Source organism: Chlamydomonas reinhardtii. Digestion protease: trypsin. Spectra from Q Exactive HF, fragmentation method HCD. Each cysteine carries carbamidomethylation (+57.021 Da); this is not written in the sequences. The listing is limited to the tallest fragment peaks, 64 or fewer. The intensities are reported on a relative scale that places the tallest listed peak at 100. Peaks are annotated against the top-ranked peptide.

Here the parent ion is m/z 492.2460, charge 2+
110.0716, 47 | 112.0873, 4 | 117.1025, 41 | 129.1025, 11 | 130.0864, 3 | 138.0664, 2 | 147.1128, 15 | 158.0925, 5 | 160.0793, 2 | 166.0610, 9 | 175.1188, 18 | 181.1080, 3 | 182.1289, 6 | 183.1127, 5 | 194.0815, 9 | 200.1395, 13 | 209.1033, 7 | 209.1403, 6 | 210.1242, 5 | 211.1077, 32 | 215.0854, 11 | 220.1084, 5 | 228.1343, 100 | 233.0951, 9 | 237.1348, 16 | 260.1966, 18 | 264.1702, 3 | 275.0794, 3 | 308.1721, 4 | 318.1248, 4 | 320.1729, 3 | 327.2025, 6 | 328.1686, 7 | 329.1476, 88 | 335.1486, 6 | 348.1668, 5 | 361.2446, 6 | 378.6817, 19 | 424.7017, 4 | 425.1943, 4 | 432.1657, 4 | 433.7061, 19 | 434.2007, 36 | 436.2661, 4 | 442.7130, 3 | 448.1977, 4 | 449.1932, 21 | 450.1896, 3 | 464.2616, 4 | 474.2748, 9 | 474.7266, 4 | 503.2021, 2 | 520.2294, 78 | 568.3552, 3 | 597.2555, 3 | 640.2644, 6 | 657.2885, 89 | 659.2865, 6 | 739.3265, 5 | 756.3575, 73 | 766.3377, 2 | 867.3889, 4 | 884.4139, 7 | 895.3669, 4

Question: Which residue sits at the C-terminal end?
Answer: R, that is, arginine.

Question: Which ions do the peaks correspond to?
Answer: 175.1188 y1 +R; 335.1486 y2 +C; 449.1932 y3 +N; 520.2294 y4 +A; 657.2885 y5 +H; 329.1476 y5^2; 756.3575 y6 +V; 378.6817 y6^2; 884.4139 y7 +Q; 442.7130 y7^2; 228.1343 b2 +VQ; 327.2025 b3 +V; 464.2616 b4 +H; 158.0925 y1-NH3; 318.1248 y2-NH3; 432.1657 y3-NH3; 503.2021 y4-NH3; 640.2644 y5-NH3; 739.3265 y6-NH3; 867.3889 y7-NH3; 434.2007 y7-NH3^2; 210.1242 b2-H2O; 211.1077 b2-NH3; 200.1395 a2; 436.2661 a4; 181.1080 internal HA-CO; 209.1033 internal HA; 209.1403 internal VH-CO; 237.1348 internal VH; 275.0794 internal NC; 308.1721 internal VHA; 110.0716 immonium H; 112.0873 immonium R-NH3

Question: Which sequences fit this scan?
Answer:
1) VQVHANCR: 0.99

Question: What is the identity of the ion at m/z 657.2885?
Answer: That's y5 at m/z 657.2885, in other words the last 5 residues (HANCR), charge 1+.